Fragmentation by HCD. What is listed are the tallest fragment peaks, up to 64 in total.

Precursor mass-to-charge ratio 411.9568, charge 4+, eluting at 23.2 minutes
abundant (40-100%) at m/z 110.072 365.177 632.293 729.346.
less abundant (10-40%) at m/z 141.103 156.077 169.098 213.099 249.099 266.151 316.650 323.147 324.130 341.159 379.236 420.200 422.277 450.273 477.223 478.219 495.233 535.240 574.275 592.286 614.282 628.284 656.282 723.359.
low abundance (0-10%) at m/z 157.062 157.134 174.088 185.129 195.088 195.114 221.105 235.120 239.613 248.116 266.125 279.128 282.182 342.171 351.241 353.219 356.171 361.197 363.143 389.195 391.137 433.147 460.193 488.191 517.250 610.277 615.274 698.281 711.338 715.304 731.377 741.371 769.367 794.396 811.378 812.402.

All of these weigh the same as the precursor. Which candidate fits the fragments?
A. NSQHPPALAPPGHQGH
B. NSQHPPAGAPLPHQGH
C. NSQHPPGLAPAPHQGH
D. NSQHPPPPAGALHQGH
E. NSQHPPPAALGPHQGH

(A)
Looking at matched b and y ions, we get 10 for A, 6 for B, 6 for C, 6 for D and 8 for E.

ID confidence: near certain, 99%
Fragment annotation: 110.07 H immonium; 141.10 PA-CO internal; 156.08 y1; 157.13 AL-CO internal; 169.10 PA internal; 174.09 a2; 185.13 AL internal; 195.09 y2-H2O; 195.11 PP internal; 213.10 y2; 235.12 HP internal; 239.61 y4^2+; 266.13 QH internal; 266.15 PPA internal; 282.18 PAL internal; 316.65 y6^2+; 323.15 y3-H2O; 324.13 y3-NH3; 341.16 y3; 353.22 PALA internal; 365.18 y7^2+; 379.24 PPAL internal; 389.20 PPGH internal; 420.20 PGHQ internal; 450.27 PPALA internal; 477.22 PGHQG internal; 478.22 y4; 535.24 y5; 574.28 PPGHQG internal; 632.29 y6; 729.35 y7